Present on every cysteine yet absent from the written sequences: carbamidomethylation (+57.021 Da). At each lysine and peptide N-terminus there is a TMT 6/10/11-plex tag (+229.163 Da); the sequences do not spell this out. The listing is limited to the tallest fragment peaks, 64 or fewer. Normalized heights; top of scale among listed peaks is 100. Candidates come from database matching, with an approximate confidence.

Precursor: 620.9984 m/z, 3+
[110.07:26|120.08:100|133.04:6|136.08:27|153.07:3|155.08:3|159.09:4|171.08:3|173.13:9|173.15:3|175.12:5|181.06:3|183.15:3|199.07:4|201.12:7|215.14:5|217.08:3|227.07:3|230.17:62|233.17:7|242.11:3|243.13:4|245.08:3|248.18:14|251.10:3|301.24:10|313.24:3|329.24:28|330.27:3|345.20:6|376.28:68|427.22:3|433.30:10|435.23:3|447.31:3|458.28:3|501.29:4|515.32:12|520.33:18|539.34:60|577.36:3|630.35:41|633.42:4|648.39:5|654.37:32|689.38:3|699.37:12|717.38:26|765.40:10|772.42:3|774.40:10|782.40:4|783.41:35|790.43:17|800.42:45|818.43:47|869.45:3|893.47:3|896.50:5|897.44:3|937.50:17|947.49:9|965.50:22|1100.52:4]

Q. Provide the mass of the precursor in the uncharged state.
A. 1859.973 Da; that is (m/z − 1.00728) times 3.

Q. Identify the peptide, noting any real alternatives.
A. VWN(+0.98)STFIEDYK
Reliability: 99%

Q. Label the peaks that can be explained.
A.
- y1, 376.28
- y2, 539.34
- y3, 654.37
- y4, 783.41
- y5, 896.50
- b1, 329.24
- b2, 515.32
- b3, 630.35
- b4, 717.38
- b5, 818.43
- b6, 965.50
- y4-18, 765.40
- b4-18, 699.37
- b5-18, 800.42
- b6-18, 947.49
- a1, 301.24
- a4, 689.38
- a5, 790.43
- a6, 937.50
- int. IE-28, 215.14
- int. ED-28, 217.08
- int. ED-18, 227.07
- int. IE, 243.13
- int. ED, 245.08
- Imm-F, 120.08
- Imm-Y, 136.08
- Imm-W, 159.09
- tag ion, 230.17